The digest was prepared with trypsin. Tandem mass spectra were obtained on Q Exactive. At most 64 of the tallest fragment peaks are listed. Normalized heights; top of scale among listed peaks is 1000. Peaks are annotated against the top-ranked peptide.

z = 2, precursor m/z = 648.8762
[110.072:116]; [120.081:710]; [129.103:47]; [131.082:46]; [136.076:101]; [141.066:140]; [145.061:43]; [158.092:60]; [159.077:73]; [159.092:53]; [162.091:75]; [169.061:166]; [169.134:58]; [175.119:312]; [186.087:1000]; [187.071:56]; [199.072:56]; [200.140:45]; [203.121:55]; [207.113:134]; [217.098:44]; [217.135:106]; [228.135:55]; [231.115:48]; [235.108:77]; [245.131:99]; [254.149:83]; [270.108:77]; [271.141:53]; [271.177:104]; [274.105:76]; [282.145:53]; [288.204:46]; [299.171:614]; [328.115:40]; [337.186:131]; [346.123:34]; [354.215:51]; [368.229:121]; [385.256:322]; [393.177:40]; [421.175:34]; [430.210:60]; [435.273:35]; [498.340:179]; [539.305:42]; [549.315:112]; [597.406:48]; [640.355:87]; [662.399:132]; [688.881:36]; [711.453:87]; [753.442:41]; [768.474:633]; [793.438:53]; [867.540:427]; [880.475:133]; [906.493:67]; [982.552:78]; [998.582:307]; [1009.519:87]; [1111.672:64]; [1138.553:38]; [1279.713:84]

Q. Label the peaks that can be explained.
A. {"175.119": "y1 +R", "288.204": "y2 +L", "385.256": "y3 +P", "498.340": "y4 +L", "597.406": "y5 +V", "711.453": "y6 +N", "768.474": "y7 +G", "867.540": "y8 +V", "998.582": "y9 +M", "1111.672": "y10 +L", "186.087": "b2 +AN", "299.171": "b3 +L", "430.210": "b4 +M", "368.229": "y3-17", "169.061": "b2-17", "282.145": "b3-17", "158.092": "a2", "271.177": "a3", "200.140": "internal NL-28", "203.121": "internal MV-28", "217.135": "internal LM-28", "228.135": "internal NL", "231.115": "internal MV", "245.131": "internal LM", "271.141": "internal VGN"}

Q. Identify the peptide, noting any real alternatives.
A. ANLMVGNVLPLR
Certainty: firm, 99%

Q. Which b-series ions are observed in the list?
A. b2, b3 and b4.

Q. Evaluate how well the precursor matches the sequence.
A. From the calculated m/z, 648.8765, an error of -0.4 ppm follows.

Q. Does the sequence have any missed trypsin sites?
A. Missed sites: 0.

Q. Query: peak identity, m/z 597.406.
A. Peak m/z 597.406 -> y5: the last 5 residues (VLPLR), charge 1+.